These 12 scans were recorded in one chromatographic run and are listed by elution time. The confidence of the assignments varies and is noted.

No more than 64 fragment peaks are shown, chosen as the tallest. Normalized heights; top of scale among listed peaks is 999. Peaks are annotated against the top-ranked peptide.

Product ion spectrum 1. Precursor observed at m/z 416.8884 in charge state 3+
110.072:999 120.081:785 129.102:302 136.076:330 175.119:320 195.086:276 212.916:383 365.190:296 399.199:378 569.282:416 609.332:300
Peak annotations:
- y(3) +HDK, 399.199
- y(5) +PL, 609.332
- b(2) +HG, 195.086
- b(4) +IG, 365.190
- b(6) +FG, 569.282
- y(1)-H2O, 129.102
- H immonium, 110.072
- F immonium, 120.081
Possible peptides:
- HGIGFGAPLHDK, 0.90

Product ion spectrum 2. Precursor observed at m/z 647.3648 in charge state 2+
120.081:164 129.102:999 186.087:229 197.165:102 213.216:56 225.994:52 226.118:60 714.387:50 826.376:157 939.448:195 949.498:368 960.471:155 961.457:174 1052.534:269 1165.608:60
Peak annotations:
- y(8), 826.376
- y(9) +I, 939.448
- y(10) +I, 1052.534
- y(11) +I, 1165.608
- int. GGA, 186.087
Possible peptides:
- KIIIDTYGGASR, 0.90

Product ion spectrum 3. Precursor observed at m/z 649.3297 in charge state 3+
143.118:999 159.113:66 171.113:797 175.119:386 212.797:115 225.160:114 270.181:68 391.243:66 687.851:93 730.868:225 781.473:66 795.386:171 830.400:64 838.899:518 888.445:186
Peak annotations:
- y(1) +R, 175.119
- y(6), 781.473
- y(6)++, 391.243
- y(13)++, 730.868
- y(14)++ +E, 795.386
- y(15)++ +S, 838.899
- y(16)++ +V, 888.445
- b(2) +GL, 171.113
- b(3) +V, 270.181
- a(2), 143.118
Possible peptides:
- GLVSESYGEGADRHTVLR, 0.90

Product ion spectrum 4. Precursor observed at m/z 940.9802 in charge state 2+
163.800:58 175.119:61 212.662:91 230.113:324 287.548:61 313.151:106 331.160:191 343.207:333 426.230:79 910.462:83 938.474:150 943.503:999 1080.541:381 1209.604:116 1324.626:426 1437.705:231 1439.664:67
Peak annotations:
- y(1) +R, 175.119
- y(3) +PA, 343.207
- y(9), 943.503
- y(10) +H, 1080.541
- y(11) +E, 1209.604
- y(12) +D, 1324.626
- y(13) +L, 1437.705
- b(2) +TQ, 230.113
- b(3) +T, 331.160
- b(13), 1439.664
- b(3)-H2O, 313.151
- b(4)-H2O, 426.230
Possible peptides:
- TQTLLDEHPEAGFVPAR, 0.99

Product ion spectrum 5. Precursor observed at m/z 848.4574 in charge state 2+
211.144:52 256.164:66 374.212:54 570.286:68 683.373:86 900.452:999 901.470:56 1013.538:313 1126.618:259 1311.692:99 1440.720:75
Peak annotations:
- y(3) +AQR, 374.212
- y(8), 900.452
- y(9) +L, 1013.538
- y(10) +L, 1126.618
- y(13) +GGA, 1311.692
- y(14) +E, 1440.720
- b(3) +AAI, 256.164
- b(7), 570.286
- b(8) +L, 683.373
- int. LP, 211.144
Possible peptides:
- AAIEGGALLPVQSDAQR, 0.90

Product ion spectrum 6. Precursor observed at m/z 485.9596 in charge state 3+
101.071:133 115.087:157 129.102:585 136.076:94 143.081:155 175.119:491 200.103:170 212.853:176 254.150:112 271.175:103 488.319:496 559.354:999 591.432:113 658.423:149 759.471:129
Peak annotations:
- y(1) +R, 175.119
- y(4) +SLL, 488.319
- y(5) +A, 559.354
- y(6) +V, 658.423
- y(7) +T, 759.471
- y(2)-NH3, 271.175
- Q immonium, 101.071
Possible peptides:
- VKNNLQTVASLLR, 0.90

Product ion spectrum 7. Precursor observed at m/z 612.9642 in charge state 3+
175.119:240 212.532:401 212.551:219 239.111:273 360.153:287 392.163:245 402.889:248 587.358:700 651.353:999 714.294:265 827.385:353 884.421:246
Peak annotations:
- y(5), 651.353
- b(2) +TH, 239.111
- b(6), 714.294
- b(7) +L, 827.385
- y(5)-CH4SO, 587.358
- int. PFD, 360.153
- int. PFM[Oxidation], 392.163
Possible peptides:
- THM[Oxidation]RGDLPFDPFM[Oxidation]IK, 0.90

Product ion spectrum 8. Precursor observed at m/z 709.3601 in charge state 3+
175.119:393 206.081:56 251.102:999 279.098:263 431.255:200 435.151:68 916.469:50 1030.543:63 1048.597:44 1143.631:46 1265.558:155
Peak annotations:
- y(1) +R, 175.119
- y(7)++, 431.255
- b(2) +DY, 279.098
- b(11), 1265.558
- y(9)-NH3, 1030.543
- b(4)-H2O, 435.151
- a(2), 251.102
Possible peptides:
- DYSSLEIDRADLFGNVRR, 0.60

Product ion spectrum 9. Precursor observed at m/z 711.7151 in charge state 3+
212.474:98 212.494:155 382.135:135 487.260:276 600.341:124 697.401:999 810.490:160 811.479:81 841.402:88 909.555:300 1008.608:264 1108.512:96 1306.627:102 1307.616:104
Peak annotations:
- y(5), 487.260
- y(6) +L, 600.341
- y(7) +P, 697.401
- y(8) +L, 810.490
- y(9) +V, 909.555
- y(10) +V, 1008.608
- b(9)-H2O, 841.402
- b(11)-NH3, 1108.512
- b(13)-NH3, 1306.627
- int. DHE, 382.135
Possible peptides:
- QSGSGLTLDHEVVLPLGTGPR, 0.90

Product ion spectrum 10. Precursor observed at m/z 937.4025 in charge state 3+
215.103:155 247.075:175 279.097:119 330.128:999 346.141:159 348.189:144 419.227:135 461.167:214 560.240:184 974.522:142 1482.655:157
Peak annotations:
- y(3) +SNK, 348.189
- y(4) +A, 419.227
- y(10), 974.522
- y(14), 1482.655
- b(2) +DV, 215.103
- b(3) +D, 330.128
- b(4) +M, 461.167
- b(5) +V, 560.240
- int. DM, 247.075
- int. YD, 279.097
- int. VDM, 346.141
Possible peptides:
- DVDMVVYDEDFDYDDAAKDAVASNK, 0.90

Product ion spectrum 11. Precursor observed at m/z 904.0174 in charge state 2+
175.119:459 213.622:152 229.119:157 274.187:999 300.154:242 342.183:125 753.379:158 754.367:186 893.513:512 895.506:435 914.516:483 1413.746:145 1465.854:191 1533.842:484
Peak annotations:
- y(1) +R, 175.119
- y(2) +V, 274.187
- y(8), 914.516
- y(13), 1465.854
- b(3) +RAN, 342.183
- b(8), 893.513
- b(14), 1533.842
- parent-NH3++, 895.506
- int. VE, 229.119
- int. AVE, 300.154
Possible peptides:
- RANPVLLEPLMAVEVR, 0.90

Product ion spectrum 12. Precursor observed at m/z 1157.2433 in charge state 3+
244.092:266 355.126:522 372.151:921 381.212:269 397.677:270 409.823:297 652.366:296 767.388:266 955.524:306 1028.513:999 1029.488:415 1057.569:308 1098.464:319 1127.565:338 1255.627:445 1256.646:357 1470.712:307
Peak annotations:
- y(3) +YAK, 381.212
- y(6) +GIT, 652.366
- y(7) +D, 767.388
- y(9) +NF, 1028.513
- y(10) +V, 1127.565
- y(11) +Q, 1255.627
- b(2) +QD, 244.092
- b(3) +Q, 372.151
- b(3)-NH3, 355.126
Possible peptides:
- QDQLPSTHPIVAEINDLEDVQVNFDGITYAK, 0.90

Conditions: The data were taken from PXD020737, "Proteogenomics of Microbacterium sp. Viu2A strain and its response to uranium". This sample is of Microbacterium sp. origin. Shotgun proteomics of the bacterium Microbacterium sp. Viu2A exposed to 10 µM uranyl nitrate versus an unexposed control. Cells were sampled 30 min, 4 h and 24 h after exposure, and proteins were identified against a database derived from the strain's complete genome. Proteins separated briefly by SDS-PAGE, excised as polyacrylamide bands, trypsin-digested; peptides analysed by nanoLC-MS/MS on a Q Exactive HF with a 180-min gradient. Experimental condition: strain: Viu2A. The proteins had been digested by trypsin. Instrument used: Q Exactive HF.